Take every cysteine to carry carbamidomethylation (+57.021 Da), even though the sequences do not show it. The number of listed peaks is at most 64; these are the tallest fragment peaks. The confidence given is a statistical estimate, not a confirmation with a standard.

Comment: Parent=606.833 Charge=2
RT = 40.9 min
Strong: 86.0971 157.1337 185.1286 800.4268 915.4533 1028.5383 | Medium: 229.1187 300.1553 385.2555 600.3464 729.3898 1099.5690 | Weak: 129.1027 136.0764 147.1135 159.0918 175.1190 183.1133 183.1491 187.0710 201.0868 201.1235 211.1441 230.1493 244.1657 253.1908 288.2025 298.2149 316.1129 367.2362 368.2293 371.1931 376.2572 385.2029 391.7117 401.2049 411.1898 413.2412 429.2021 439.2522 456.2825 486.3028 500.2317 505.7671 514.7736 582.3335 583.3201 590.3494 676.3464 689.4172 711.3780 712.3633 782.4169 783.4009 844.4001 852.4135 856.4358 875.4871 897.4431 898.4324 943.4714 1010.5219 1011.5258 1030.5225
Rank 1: LALDAENTPLR
Certainty: 99%
Calculated monoisotopic mass: 1211.6510 Da; Bonds covered: 10 of 10; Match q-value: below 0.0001; Order not fixed by the main ion series: none
Fragment annotation: y1 = 175.1190, y2 = 288.2025, y3 = 385.2555, y4 = 486.3028, y5 = 600.3464, y6 = 729.3898, y7 = 800.4268, y8 = 915.4533, y9 = 1028.5383, y9(2+) = 514.7736, y10 = 1099.5690, b2 = 185.1286, b3 = 298.2149, b4 = 413.2412, y3-NH3 = 368.2293, y5-H2O = 582.3335, y5-NH3 = 583.3201, y6-H2O = 711.3780, y6-NH3 = 712.3633, y7-H2O = 782.4169, y7-NH3 = 783.4009, y7-H2O(2+) = 391.7117, y8-H2O = 897.4431, y8-NH3 = 898.4324, y9-H2O = 1010.5219, y9-H2O(2+) = 505.7671, a2 = 157.1337, PL-CO internal = 183.1491, DA internal = 187.0710, AE internal = 201.0868, LD-CO internal = 201.1235, PL internal = 211.1441, LD internal = 229.1187, ALD internal = 300.1553, DAE internal = 316.1129, ALDA internal = 371.1931, immonium L/I = 86.0971

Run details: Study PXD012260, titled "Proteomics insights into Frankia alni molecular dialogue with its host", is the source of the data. Biological source: Frankia alni ACN14a. Conditions of this sample: strain: ACN14a. Cleaved with trypsin. Run on Q Exactive.